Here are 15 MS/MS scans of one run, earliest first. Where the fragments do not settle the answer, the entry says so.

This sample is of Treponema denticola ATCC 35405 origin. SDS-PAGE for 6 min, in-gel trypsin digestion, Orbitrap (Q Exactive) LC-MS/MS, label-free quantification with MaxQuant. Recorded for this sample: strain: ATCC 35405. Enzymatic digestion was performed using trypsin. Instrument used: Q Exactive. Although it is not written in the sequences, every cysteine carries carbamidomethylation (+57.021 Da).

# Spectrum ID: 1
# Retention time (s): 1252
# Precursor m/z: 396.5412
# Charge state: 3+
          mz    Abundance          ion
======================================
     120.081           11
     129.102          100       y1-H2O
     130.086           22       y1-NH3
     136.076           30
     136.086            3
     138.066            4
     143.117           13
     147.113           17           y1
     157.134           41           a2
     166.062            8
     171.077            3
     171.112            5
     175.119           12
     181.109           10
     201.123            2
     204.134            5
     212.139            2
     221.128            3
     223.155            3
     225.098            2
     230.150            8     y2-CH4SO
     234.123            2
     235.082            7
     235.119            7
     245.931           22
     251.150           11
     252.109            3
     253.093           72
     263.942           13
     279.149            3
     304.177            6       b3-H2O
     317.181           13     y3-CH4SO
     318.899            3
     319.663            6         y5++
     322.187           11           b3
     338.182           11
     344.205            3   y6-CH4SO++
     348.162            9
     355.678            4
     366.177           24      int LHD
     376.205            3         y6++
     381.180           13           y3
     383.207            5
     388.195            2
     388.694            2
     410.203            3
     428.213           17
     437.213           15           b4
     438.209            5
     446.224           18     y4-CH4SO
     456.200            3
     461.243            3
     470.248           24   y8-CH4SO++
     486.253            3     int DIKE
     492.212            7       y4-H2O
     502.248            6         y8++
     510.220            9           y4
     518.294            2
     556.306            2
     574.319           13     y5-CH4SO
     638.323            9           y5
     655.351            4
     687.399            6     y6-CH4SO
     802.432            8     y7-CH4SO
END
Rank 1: ALHDIKESM[Oxidation]K (0.99)
Modified residues: oxidation on M9
Theoretical neutral mass: 1186.6016 Da
Bond coverage: 7 of 9
Protein match: Pyruvate, phosphate dikinase (TDE_0844, Q73PF5)
Order not fixed by the main ion series: A1-L2, S8-M9

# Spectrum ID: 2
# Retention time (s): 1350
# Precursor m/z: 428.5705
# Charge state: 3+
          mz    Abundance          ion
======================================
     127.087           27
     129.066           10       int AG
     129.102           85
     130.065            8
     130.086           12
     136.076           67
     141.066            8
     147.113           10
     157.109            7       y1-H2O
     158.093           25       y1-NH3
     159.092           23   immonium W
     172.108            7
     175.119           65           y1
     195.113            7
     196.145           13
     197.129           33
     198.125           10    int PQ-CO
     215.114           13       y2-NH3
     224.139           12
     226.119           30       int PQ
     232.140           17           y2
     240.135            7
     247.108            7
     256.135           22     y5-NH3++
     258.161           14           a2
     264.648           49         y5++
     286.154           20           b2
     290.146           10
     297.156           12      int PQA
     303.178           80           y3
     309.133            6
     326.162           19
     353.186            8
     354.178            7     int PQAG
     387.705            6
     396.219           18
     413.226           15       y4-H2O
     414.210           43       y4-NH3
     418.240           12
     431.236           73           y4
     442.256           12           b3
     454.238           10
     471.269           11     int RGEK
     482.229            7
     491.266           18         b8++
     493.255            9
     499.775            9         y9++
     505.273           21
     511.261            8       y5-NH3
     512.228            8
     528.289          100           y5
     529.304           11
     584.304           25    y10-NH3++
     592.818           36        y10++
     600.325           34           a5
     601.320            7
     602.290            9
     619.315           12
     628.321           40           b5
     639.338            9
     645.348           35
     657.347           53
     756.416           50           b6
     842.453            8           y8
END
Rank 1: VWRGEKPQAGR (0.99)
Modified residues: none
Theoretical neutral mass: 1282.6895 Da
Bond coverage: 9 of 10
Protein match: Histidine--tRNA ligase (hisS, P60920)
Order not fixed by the main ion series: G4-E5

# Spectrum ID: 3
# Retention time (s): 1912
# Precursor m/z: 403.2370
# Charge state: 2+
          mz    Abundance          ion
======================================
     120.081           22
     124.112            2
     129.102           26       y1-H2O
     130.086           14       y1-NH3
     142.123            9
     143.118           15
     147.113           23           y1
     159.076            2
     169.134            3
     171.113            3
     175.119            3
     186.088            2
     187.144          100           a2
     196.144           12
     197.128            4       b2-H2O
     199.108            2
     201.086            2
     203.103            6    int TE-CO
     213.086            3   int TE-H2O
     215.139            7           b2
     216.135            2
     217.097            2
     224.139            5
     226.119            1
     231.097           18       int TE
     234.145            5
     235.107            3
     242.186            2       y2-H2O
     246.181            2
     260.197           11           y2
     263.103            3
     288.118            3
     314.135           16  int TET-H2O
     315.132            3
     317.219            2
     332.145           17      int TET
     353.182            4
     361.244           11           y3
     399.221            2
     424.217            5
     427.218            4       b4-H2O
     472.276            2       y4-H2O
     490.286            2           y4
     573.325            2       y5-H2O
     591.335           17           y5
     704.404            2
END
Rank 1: TITETLK (0.99)
Modified residues: none
Theoretical neutral mass: 804.4593 Da
Bond coverage: 5 of 6
Protein match: Methyl-accepting chemotaxis protein (TDE_2549, Q73JZ0)
Order not fixed by the main ion series: T1-I2

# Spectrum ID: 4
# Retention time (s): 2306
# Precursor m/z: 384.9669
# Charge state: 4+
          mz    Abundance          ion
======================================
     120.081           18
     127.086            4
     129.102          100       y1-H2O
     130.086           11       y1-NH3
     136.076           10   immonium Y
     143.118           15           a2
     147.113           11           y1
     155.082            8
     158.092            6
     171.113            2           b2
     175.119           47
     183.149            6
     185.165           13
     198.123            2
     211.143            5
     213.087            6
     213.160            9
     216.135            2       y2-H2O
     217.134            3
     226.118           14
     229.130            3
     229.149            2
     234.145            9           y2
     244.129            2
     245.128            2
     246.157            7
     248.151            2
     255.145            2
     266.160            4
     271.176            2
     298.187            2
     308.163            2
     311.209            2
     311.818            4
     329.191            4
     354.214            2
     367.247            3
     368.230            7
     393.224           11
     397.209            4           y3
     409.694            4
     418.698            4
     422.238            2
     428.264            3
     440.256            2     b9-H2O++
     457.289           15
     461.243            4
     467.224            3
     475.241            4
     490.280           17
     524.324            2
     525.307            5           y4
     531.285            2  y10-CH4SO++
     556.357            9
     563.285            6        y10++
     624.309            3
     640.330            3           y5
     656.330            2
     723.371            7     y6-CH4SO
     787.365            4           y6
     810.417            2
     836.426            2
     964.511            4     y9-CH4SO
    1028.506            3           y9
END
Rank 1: IGLKPGAIM[Oxidation]DKYSK (0.99)
Modified residues: oxidation on M9
Theoretical neutral mass: 1535.8382 Da
Bond coverage: 9 of 13
Protein match: Pyruvate, phosphate dikinase (TDE_0844, Q73PF5)
Order not fixed by the main ion series: I1-G2, L3-K4, G6-I8

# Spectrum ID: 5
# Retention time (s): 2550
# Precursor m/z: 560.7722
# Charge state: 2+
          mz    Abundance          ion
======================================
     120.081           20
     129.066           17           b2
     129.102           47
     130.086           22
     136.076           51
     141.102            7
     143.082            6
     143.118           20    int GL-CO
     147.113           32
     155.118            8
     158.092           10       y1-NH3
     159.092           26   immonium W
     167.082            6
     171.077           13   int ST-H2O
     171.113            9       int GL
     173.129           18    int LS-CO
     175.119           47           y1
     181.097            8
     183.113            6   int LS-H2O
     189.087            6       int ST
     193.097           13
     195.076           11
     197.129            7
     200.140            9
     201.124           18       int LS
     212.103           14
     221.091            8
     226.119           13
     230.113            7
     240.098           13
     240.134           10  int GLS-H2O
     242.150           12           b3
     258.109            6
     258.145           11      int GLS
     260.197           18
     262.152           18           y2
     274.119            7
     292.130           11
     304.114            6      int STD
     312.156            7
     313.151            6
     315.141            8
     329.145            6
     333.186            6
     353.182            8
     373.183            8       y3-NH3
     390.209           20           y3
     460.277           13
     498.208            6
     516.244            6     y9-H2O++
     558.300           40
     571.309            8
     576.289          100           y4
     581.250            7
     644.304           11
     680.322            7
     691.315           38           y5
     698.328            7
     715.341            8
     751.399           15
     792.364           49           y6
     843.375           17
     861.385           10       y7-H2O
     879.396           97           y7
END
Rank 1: AGLSTDWQSR (0.99)
Modified residues: none
Theoretical neutral mass: 1119.5309 Da
Bond coverage: 8 of 9
Protein match: DUF4198 domain-containing protein (TDE_2061, Q73L05)
Order not fixed by the main ion series: A1-G2

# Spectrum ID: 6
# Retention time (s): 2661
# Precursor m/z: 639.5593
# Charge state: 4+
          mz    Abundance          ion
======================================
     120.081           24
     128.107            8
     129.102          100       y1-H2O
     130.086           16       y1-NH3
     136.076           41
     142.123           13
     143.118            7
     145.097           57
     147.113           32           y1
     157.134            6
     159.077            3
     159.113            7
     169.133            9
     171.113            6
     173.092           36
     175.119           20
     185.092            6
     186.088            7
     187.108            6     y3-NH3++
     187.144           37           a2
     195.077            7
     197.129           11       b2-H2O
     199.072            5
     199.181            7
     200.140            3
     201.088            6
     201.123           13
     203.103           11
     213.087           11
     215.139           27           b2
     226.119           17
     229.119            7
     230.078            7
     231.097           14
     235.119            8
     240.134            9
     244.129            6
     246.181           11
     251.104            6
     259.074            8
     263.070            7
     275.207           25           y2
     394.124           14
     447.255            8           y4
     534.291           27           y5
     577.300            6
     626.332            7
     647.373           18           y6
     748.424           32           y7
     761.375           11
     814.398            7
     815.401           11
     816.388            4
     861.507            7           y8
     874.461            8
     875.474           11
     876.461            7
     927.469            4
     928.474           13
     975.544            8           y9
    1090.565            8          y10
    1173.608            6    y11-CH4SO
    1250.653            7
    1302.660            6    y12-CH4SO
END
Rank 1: ITENKDGTGSSVEM[Oxidation]DNLTLSGDKK (0.90)
Modified residues: oxidation on M14
Theoretical neutral mass: 2554.2068 Da
Bond coverage: 10 of 23
Protein match: Uncharacterized protein (TDE_2708, Q73J68)
Order not fixed by the main ion series: I1-T2, E3-M14, G21-D22

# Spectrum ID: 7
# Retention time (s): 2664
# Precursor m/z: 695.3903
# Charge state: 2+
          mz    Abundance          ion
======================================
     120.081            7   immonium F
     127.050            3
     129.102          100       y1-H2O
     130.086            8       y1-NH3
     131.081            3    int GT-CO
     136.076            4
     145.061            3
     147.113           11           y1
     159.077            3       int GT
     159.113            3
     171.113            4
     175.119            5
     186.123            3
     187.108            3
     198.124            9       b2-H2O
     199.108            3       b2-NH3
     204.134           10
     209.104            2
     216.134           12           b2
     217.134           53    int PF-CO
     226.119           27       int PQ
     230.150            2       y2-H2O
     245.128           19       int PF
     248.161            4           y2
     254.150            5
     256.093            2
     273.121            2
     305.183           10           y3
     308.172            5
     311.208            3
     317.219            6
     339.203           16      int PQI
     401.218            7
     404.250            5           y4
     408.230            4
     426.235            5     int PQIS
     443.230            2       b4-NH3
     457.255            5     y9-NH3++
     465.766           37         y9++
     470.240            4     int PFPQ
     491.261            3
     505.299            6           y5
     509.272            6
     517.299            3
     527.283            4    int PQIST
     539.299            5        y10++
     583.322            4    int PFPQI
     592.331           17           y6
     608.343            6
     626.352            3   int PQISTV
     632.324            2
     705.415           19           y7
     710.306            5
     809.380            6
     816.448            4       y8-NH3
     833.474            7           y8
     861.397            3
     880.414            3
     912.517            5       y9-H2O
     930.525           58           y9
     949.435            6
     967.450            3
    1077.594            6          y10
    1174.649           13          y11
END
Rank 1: SKPFPQISTVGTK (0.99)
Modified residues: none
Theoretical neutral mass: 1388.7664 Da
Bond coverage: 11 of 12
Protein match: Precorrin-8X methylmutase (cobH, Q73K10)
Order not fixed by the main ion series: S1-K2

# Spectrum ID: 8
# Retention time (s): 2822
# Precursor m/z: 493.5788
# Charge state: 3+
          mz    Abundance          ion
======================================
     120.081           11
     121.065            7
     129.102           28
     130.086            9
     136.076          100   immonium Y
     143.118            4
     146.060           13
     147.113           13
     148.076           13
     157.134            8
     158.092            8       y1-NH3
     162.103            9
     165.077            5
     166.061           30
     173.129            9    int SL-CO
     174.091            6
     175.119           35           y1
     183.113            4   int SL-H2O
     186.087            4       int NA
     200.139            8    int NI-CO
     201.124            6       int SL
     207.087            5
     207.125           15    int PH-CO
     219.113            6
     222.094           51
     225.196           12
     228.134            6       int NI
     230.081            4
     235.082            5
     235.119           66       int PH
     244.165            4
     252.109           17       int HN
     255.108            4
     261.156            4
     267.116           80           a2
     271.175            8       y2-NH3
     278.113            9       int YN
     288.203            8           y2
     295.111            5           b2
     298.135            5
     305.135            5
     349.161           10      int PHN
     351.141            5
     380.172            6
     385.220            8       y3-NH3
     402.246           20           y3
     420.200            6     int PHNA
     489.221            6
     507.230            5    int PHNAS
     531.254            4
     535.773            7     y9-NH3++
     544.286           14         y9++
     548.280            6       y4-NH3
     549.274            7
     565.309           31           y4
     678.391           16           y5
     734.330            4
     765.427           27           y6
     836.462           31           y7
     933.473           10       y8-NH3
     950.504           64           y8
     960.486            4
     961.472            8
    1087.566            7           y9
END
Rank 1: MYPHNASLYNIR (0.99)
Modified residues: none
Theoretical neutral mass: 1477.7136 Da
Bond coverage: 10 of 11
Protein match: TPR domain protein (TDE_0430, Q73QL3)
Order not fixed by the main ion series: M1-Y2

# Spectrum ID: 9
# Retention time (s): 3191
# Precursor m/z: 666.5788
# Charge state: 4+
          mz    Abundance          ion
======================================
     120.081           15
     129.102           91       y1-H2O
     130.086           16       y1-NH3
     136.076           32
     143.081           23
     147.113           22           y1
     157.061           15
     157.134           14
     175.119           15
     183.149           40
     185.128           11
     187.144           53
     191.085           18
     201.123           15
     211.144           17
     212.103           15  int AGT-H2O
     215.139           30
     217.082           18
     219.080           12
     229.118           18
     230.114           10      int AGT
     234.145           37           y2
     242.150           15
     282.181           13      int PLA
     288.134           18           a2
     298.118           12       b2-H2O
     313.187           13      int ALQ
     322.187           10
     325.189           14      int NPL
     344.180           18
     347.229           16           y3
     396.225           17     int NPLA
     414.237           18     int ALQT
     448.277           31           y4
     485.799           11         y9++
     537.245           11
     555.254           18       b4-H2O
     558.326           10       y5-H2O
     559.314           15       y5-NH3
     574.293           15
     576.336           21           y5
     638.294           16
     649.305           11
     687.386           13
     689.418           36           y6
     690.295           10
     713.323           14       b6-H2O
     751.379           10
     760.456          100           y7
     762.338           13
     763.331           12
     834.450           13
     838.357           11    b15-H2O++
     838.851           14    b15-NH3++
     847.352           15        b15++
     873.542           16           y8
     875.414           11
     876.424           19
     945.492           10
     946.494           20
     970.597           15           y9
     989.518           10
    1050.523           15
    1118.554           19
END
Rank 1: EWKESAGTDM[Oxidation]KENGNPLALQTLSK (0.90)
Modified residues: oxidation on M10
Theoretical neutral mass: 2662.2908 Da
Bond coverage: 9 of 23
Protein match: Lipoprotein (TDE_0186, Q73RA5)
Order not fixed by the main ion series: E1-N15

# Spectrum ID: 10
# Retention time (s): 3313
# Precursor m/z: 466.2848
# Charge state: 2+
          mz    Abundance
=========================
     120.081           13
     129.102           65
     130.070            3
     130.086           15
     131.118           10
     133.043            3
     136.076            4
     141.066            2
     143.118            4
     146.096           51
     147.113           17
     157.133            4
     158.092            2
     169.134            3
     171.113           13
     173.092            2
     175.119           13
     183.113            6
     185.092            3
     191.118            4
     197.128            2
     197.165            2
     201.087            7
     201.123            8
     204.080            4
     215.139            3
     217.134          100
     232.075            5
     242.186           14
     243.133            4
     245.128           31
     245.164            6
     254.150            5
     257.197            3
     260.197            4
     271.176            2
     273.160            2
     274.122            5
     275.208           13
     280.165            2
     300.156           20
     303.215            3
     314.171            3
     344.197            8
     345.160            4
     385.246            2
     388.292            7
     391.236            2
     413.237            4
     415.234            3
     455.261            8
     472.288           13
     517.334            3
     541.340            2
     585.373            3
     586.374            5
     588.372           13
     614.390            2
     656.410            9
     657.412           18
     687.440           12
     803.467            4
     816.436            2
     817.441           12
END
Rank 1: not identified

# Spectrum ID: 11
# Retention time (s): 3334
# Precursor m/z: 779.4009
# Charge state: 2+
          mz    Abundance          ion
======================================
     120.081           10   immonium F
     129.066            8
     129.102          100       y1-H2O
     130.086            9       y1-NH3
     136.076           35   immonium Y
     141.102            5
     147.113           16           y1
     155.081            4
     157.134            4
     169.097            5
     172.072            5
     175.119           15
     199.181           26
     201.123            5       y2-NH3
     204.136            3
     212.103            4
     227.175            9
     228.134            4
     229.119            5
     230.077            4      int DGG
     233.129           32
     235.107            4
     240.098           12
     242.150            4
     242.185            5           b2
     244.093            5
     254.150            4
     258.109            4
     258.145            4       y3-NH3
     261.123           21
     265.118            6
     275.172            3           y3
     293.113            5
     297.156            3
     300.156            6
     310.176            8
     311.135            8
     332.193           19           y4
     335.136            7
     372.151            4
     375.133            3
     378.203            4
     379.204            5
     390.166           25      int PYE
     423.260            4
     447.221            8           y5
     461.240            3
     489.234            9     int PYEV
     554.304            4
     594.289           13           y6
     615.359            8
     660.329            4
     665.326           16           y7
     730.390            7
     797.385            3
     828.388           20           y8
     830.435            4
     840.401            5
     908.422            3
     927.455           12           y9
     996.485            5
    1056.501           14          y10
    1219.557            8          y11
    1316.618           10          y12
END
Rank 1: LKPYEVYAFDGGAK (0.99)
Modified residues: none
Theoretical neutral mass: 1556.7875 Da
Bond coverage: 11 of 13
Protein match: HutD-family protein (TDE_2575, Q73K16)
Order not fixed by the main ion series: L1-K2, G12-A13

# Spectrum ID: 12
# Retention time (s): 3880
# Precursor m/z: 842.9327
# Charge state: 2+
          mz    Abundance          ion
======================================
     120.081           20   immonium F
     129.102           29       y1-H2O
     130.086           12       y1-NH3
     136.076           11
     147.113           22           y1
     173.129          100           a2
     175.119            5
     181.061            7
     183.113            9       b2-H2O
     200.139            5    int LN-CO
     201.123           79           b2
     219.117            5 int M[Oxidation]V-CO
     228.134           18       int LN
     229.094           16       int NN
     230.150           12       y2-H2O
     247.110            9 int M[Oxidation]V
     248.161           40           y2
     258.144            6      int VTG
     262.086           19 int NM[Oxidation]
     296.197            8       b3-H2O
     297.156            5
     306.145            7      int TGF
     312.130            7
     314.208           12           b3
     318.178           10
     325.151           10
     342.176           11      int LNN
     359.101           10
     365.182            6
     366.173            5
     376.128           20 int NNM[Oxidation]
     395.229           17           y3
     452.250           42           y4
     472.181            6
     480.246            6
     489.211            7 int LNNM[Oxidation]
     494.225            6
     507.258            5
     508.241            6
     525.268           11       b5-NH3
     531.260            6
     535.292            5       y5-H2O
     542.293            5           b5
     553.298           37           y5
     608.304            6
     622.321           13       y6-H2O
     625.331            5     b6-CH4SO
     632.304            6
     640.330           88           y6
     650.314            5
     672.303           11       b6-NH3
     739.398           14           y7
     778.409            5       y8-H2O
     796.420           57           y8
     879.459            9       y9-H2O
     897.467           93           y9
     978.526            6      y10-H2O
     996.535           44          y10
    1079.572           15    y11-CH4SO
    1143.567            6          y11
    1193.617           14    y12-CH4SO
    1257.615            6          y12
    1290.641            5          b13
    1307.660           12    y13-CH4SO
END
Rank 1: SLLNNM[Oxidation]VTGVSTGFTK (0.99)
Modified residues: oxidation on M6
Theoretical neutral mass: 1683.8502 Da
Bond coverage: 14 of 15
Protein match: Large ribosomal subunit protein uL6 (rplF, Q73PL7)
Order not fixed by the main ion series: S1-L2

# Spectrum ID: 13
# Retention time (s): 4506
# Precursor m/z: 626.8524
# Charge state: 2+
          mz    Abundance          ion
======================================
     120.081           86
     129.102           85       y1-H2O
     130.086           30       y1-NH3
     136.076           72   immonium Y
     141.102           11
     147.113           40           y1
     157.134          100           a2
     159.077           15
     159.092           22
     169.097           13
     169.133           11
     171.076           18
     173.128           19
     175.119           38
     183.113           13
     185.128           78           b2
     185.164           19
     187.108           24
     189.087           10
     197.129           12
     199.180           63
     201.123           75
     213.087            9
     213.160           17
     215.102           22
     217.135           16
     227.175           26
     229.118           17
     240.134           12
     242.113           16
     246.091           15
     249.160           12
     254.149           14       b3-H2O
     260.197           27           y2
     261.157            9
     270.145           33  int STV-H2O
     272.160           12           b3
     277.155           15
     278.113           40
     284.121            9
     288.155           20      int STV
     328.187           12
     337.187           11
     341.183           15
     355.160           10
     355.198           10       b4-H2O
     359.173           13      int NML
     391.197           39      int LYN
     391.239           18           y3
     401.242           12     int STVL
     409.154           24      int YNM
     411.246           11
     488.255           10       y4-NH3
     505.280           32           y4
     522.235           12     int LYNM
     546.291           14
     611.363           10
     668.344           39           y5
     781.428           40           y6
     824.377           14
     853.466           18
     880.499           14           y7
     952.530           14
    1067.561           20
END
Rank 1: IASTVLYNMLK (0.99)
Modified residues: none
Theoretical neutral mass: 1251.6897 Da
Bond coverage: 9 of 10
Protein match: diguanylate cyclase (TDE_2725, Q73J51)
Order not fixed by the main ion series: I1-A2
Looks chimeric with: IIVDVSALDVNQSLHVR, charge 3, m/z 626.69; its peaks: y1 175.119, b2 227.175, y3 411.246, y5 611.363, y7 853.466, y8 952.530, y9 1067.561

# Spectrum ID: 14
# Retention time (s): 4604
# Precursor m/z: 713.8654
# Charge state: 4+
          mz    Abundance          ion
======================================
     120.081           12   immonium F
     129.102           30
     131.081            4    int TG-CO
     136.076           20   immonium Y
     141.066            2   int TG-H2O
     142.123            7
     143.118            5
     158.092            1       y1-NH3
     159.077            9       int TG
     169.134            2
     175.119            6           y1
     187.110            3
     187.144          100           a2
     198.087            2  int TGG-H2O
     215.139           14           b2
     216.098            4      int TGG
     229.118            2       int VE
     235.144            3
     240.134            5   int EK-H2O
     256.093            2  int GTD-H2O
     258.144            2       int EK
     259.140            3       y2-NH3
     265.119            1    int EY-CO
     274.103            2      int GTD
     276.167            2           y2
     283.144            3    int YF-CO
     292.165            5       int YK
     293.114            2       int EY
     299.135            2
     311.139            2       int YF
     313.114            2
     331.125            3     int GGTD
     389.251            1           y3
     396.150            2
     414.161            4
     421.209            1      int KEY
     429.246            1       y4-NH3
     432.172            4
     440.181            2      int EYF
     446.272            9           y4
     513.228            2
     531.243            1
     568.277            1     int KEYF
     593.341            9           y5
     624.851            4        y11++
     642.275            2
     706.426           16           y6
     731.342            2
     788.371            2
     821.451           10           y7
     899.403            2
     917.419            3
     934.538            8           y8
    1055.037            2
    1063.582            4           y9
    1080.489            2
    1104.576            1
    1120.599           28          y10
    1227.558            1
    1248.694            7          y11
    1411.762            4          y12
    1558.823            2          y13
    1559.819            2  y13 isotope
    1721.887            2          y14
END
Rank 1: TITGGTDVEKEYFYKGELDLFGLTR (0.99)
Modified residues: none
Theoretical neutral mass: 2851.4280 Da
Bond coverage: 15 of 24
Protein match: Oligopeptide/dipeptide ABC transporter, periplasmic peptide-binding protein, putative (TDE_0985, Q73P15)
Order not fixed by the main ion series: T1-I2, T3-E11

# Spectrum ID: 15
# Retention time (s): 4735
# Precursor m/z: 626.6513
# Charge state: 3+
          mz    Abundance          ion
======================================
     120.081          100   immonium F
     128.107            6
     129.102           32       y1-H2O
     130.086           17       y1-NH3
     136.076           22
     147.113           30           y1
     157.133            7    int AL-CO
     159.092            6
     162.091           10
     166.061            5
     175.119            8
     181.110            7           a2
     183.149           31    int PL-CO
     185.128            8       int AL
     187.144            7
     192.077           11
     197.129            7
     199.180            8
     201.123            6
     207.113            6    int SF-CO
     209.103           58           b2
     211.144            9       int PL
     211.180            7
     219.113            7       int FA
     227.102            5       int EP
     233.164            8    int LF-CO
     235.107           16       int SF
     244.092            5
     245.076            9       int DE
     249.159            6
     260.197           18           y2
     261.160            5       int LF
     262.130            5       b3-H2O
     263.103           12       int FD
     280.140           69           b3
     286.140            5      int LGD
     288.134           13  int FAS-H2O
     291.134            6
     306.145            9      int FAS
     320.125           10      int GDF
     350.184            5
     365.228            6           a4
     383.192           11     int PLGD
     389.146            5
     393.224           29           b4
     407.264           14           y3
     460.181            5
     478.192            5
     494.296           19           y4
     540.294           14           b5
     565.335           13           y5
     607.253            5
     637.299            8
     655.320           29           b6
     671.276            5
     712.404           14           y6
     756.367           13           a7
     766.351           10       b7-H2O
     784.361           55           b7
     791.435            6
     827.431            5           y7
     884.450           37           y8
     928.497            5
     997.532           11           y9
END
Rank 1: AHALFDEPLGDFASFLK (0.99)
Modified residues: none
Theoretical neutral mass: 1876.9359 Da
Bond coverage: 15 of 16
Protein match: ATP-dependent helicase HrpA, putative (TDE_1654, Q73M56)
Order not fixed by the main ion series: A1-H2